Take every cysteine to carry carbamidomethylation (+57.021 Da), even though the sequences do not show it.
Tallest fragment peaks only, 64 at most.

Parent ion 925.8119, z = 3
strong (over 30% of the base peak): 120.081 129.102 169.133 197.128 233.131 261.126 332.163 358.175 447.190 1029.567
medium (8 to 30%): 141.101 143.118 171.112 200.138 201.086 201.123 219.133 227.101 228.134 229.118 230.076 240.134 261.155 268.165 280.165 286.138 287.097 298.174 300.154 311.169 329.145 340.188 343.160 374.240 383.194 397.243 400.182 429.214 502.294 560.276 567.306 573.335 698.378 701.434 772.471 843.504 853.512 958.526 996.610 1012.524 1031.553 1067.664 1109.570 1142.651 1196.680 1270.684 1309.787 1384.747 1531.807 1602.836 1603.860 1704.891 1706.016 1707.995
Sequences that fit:
* M[+15.9949]LADLAVNDLTAFNQLADAAKAQLNK	almost certain
Calculated mass: 2774.4273 Da | Explained intensity: 66% | Protein's organism: Bacillus subtilis | Observed mass: 2774.414 Da
Marked peaks: y2 = 261.16, y3 = 374.24, y4 = 502.29, y5 = 573.34, y6 = 701.43, y7 = 772.47, y8 = 843.50, y9 = 958.53, y10 = 1029.57, y11 = 1142.65, y13 = 1384.75, y14 = 1531.81, y15 = 1602.84, b2 = 261.13, b3 = 332.16, b4 = 447.19, b5 = 560.28, y1-H2O = 129.10, y10-NH3 = 1012.52, b2-CH4SO = 197.13, b3-CH4SO = 268.17, b4-CH4SO = 383.19, a2 = 233.13, int AV-CO = 143.12, int AV = 171.11, int AK = 200.14, int DL-CO = 201.12, int LN = 228.13, int DL = 229.12, int ND = 230.08, int LAD = 300.15, int VND = 329.15, int NDL = 343.16, int AVND = 400.18, F immonium = 120.08

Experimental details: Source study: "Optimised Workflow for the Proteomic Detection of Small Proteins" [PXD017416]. The specimen is from Bacillus subtilis subsp. subtilis str. 168. Sample conditions: strain: 168 trp+; material: cells (intracellular proteins); extract: Lys-C digest; method: Q Exactive, HCD. The fragmentation method was HCD.